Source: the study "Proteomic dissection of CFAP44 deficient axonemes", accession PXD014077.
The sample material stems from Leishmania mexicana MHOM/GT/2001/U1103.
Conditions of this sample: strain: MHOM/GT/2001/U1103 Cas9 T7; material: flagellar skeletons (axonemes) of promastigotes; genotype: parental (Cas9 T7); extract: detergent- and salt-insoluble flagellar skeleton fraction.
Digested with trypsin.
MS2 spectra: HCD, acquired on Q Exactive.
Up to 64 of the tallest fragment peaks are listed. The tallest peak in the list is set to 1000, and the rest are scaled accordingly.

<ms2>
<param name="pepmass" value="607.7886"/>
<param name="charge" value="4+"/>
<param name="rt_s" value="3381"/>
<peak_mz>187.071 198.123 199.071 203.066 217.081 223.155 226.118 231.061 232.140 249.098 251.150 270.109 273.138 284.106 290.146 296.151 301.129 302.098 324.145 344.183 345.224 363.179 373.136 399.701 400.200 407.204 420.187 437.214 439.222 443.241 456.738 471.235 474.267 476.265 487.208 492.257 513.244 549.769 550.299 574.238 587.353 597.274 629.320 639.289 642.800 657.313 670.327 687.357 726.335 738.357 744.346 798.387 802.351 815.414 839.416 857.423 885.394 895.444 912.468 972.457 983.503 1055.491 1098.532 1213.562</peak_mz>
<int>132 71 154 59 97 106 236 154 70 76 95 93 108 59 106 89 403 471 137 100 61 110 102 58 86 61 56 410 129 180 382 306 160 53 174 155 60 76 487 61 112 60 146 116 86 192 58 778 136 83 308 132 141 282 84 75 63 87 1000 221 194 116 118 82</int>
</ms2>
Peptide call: AVYHWSLDTAADDAPQHIFDR
Confidence in the match: 99%
Molecular formula: C109H154N30O34
Calculated monoisotopic mass: 2427.1244 Da
Intensity explained: 88%
Protein match: Clathrin heavy chain (LMXM_36_1630, E9AST4)
Position in protein: 127-147
Taxon: Leishmania mexicana
Precursor neutral mass: 2427.125 Da
Peak assignments: 187.07: internal-AD, 198.12: internal-PQ-CO, 199.07: internal-DT-H2O, 203.07: internal-DD-CO, 217.08: internal-DT, 223.16: internal-HI-CO, 226.12: internal-PQ, 231.06: internal-DD, 251.15: internal-HI, 290.15: y2, 296.15: internal-HW-CO, 301.13: internal-YH, 302.10: internal-ADD, 324.15: internal-HW, 344.18: y5^2, 363.18: internal-PQH, 373.14: internal-AADD, 399.70: y6-NH3^2, 400.20: internal-VYH, 420.19: y3-NH3, 437.21: y3, 443.24: a4, 456.74: y7^2, 471.24: b4, 476.27: internal-PQHI, 487.21: internal-YHW, 492.26: y8^2, 513.24: internal-HIFD, 549.77: y9^2, 550.30: y4, 574.24: internal-YHWS, 629.32: a5, 642.80: y11^2, 657.31: b5, 670.33: y5-NH3, 687.36: y5, 726.34: b6-H2O, 738.36: internal-PQHIFD, 744.35: b6, 798.39: y6-NH3, 815.41: y6, 839.42: b7-H2O, 857.42: b7, 895.44: y7-NH3, 912.47: y7, 972.46: b8, 983.50: y8, 1055.49: b9-H2O, 1098.53: y9, 1213.56: y10